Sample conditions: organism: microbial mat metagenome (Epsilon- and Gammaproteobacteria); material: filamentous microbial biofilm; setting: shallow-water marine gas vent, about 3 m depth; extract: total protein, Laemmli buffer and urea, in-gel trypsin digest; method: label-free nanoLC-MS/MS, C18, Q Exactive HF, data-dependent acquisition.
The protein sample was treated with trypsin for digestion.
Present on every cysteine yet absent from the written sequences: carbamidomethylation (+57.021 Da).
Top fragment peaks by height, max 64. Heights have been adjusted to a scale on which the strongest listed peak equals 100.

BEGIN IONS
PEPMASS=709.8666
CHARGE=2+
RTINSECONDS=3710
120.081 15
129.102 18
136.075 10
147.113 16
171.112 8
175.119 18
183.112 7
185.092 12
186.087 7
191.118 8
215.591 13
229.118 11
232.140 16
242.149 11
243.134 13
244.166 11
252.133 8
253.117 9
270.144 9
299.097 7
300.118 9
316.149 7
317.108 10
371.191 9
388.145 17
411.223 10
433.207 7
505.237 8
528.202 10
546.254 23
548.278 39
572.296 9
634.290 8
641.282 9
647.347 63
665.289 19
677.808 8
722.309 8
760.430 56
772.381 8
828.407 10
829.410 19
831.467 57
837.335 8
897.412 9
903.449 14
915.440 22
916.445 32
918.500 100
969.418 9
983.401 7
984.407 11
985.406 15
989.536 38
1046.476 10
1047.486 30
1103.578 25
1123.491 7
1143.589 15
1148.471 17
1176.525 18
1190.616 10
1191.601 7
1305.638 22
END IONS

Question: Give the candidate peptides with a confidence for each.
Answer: IN(deam)SNASAIVTNSAR (0.99)

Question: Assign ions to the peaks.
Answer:
  918.500 y9
  647.347 y6
  831.467 y8
  760.430 y7
  548.278 y5
  989.536 y10
  1103.578 y11
  1305.638 y13
  175.119 y1
  388.145 N(deam)SNA internal
  229.118 b2
  1190.616 y12
  317.108 N(deam)SN internal
  641.282 b7-18
  772.381 b8
  186.087 NA internal
  299.097 N(deam)SN-18 internal
  316.149 b3

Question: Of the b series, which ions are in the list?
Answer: b2, b3 and b8.